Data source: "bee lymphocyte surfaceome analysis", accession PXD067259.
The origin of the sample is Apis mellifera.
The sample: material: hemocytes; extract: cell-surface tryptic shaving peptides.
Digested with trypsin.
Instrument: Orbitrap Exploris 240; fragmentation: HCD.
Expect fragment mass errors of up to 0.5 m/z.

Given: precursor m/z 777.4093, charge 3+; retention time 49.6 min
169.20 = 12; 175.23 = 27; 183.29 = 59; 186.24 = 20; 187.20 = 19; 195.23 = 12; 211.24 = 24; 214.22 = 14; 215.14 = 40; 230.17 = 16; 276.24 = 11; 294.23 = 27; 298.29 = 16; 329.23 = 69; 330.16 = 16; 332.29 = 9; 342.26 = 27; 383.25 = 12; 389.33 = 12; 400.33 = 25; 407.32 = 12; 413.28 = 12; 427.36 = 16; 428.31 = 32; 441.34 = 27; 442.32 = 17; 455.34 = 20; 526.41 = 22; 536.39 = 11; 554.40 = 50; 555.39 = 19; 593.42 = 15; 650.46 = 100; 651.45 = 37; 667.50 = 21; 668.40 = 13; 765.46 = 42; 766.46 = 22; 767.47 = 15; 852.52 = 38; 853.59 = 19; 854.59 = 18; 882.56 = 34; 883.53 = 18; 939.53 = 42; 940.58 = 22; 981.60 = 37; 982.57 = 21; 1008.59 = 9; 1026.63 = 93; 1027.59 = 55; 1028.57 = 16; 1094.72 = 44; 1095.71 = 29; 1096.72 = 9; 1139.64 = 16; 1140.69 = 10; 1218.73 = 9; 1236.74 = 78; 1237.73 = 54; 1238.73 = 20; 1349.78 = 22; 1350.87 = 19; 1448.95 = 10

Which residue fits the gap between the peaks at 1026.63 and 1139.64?
Delta = 113.01; match: leucine or isoleucine (L/I) (residue mass 113.08).

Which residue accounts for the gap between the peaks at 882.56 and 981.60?
Measured gap 99.04 versus residue mass 99.07: a match to valine (V).

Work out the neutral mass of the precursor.
In daltons, 2329.206, from (m/z − 1.00728) × 3.

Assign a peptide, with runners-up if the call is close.
VDNVIFGHVLPISSSDGGFLTR (99%)

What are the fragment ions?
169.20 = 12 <?>; 175.23 = 27 <y1+>; 183.29 = 59 <?>; 186.24 = 20 <?>; 187.20 = 19 <?>; 195.23 = 12 <y3++>; 211.24 = 24 <?>; 214.22 = 14 <?>; 215.14 = 40 <b2+>; 230.17 = 16 <?>; 276.24 = 11 <y2+>; 294.23 = 27 <?>; 298.29 = 16 <?>; 329.23 = 69 <b3+>; 330.16 = 16 <?>; 332.29 = 9 <?>; 342.26 = 27 <?>; 383.25 = 12 <y7++>; 389.33 = 12 <y3+>; 400.33 = 25 <a4+>; 407.32 = 12 <?>; 413.28 = 12 <?>; 427.36 = 16 <?>; 428.31 = 32 <b4+>; 441.34 = 27 <?>; 442.32 = 17 <?>; 455.34 = 20 <?>; 526.41 = 22 <?>; 536.39 = 11 <y4+>; 554.40 = 50 <?>; 555.39 = 19 <?>; 593.42 = 15 <y5+>; 650.46 = 100 <y6+>; 651.45 = 37 <y6+ isotope>; 667.50 = 21 <?>; 668.40 = 13 <?>; 765.46 = 42 <y7+>; 766.46 = 22 <y7+ isotope>; 767.47 = 15 <?>; 852.52 = 38 <y8+>; 853.59 = 19 <y8+ isotope>; 854.59 = 18 <?>; 882.56 = 34 <b8+>; 883.53 = 18 <b8+ isotope>; 939.53 = 42 <y9+>; 940.58 = 22 <y9+ isotope>; 981.60 = 37 <b9+>; 982.57 = 21 <b9+ isotope>; 1008.59 = 9 <y10-H2O+>; 1026.63 = 93 <y10+>; 1027.59 = 55 <y10+ isotope>; 1028.57 = 16 <?>; 1094.72 = 44 <b10+>; 1095.71 = 29 <b10+ isotope>; 1096.72 = 9 <?>; 1139.64 = 16 <y11+>; 1140.69 = 10 <y11+ isotope>; 1218.73 = 9 <y12-H2O+>; 1236.74 = 78 <y12+>; 1237.73 = 54 <y12+ isotope>; 1238.73 = 20 <?>; 1349.78 = 22 <y13+>; 1350.87 = 19 <y13+ isotope>; 1448.95 = 10 <y14+>

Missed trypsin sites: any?
None were missed.